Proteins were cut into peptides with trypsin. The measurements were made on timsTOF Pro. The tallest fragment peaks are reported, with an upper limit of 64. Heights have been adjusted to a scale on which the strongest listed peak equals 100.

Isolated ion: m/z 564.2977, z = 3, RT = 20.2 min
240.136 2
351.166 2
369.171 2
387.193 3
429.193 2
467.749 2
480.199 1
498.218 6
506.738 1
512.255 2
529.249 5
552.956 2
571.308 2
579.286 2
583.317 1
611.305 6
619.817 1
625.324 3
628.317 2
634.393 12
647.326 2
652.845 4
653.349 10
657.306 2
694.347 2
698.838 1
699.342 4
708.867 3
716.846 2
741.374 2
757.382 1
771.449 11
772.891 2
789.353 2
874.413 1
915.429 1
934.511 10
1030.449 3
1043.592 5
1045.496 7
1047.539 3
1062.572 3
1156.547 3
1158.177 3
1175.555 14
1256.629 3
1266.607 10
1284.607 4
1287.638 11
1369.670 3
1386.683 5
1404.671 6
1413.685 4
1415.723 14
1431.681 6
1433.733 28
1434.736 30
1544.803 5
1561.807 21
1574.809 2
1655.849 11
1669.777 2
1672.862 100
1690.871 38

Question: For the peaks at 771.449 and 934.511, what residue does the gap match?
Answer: For a gap of 163.062, the match is tyrosine (Y), with residue mass 163.063.

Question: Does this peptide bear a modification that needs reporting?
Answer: No, none to report.

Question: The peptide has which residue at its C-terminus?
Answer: It is lysine (K).

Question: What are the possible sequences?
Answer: EKEEIQYHLNFLK
Reliability: 99%
Next best: none found

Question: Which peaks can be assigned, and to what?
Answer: 240.136 b2-H2O, 369.171 b3-H2O, 387.193 b3, 498.218 b4-H2O, 529.249 b8++, 611.305 b5-H2O, 634.393 y5, 652.845 y10++, 708.867 y11-NH3++, 757.382 b6, 771.449 y6, 772.891 b12++, 934.511 y7, 1062.572 y8, 1256.629 a10, 1266.607 b10-H2O, 1284.607 b10, 1413.685 b11-H2O, 1415.723 y11-H2O, 1431.681 b11, 1433.733 y11, 1434.736 y11 M+1, 1544.803 b12, 1561.807 y12, 1690.871 precursor